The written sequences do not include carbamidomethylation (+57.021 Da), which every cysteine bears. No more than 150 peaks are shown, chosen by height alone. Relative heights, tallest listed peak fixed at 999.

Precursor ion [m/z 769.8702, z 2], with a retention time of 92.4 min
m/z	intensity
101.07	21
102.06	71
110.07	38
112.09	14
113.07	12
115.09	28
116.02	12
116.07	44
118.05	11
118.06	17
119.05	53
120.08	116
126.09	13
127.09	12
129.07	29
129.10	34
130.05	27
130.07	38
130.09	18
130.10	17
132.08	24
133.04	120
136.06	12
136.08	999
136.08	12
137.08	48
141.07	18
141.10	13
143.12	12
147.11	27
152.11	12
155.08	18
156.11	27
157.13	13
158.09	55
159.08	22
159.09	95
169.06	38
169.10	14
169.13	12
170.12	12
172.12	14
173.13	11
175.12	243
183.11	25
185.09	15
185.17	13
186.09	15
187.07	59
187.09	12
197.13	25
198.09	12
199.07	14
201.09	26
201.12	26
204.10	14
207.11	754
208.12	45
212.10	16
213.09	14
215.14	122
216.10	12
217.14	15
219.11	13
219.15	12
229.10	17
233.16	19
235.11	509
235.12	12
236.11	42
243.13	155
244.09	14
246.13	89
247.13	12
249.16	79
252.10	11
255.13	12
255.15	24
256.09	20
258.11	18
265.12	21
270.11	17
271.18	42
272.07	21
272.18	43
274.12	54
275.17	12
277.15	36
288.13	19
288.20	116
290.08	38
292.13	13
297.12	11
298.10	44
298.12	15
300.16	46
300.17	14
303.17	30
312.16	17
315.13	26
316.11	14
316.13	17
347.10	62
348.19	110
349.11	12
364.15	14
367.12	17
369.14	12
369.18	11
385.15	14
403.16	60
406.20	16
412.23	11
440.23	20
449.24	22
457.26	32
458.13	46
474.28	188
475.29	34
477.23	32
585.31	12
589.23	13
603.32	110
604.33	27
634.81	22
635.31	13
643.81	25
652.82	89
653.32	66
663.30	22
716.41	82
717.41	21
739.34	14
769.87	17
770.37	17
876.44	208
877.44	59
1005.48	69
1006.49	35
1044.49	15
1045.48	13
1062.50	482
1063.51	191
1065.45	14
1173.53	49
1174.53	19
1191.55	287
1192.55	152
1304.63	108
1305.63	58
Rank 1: AYLEAECVEWLR
Confidence in the match: almost certain, 99%
Elemental formula: C69H103N17O21S
Calculated monoisotopic mass: 1537.7235 Da
Precursor mass error: +1.5 ppm
Intensity explained: 70%
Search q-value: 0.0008
Neutral mass: 1537.726 Da
Matched peaks:
- 136.08: imm. Y
- 207.11: a2+
- 235.11: b2+
- 1062.50: y8+
- 1191.55: y9+
- 175.12: y1+
- 1063.51: y8+ isotope
- 474.28: y3+
- 243.13: int. LE
- 1192.55: y9+ isotope
- 215.14: int. LE-CO
- 133.04: imm. C(cam)
- 288.20: y2+
- 348.19: b3+
- 603.32: y4+
- 1304.63: y10+
- 159.09: imm. W
- 652.82: y10++
- 249.16: int. YL-CO
- 102.06: imm. E
- 653.32: y10++ isotope
- 1305.63: y10+ isotope
- 158.09: y1-NH3+
- 1173.53: y9-H2O+
- 137.08: imm. Y isotope
- 208.12: a2+ isotope
- 272.18: int. WL-CO
- 236.11: b2+ isotope
- 271.18: y2-NH3+
- 290.08: int. EC
- 277.15: int. YL
- 475.29: y3+ isotope
- 477.23: b4+
- 457.26: y3-NH3+
- 604.33: y4+ isotope
- 201.09: int. EA
- 643.81: y10-H2O++
- 449.24: a4+
- 272.07: int. EC-H2O
- 1174.53: y9-H2O+ isotope
- 288.13: int. EW-CO
- 316.13: int. EW
- 769.87: parent++
- 770.37: parent++ isotope
- 406.20: int. YLE
- 298.12: int. EW-H2O
- 1044.49: y8-H2O+
- 1065.45: b9+
- 300.17: int. WL
- 112.09: imm. R-NH3
- 1045.48: y8-NH3+
- 585.31: y4-H2O+

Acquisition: Proteolysis was carried out with trypsin. Measured on Q Exactive (HCD).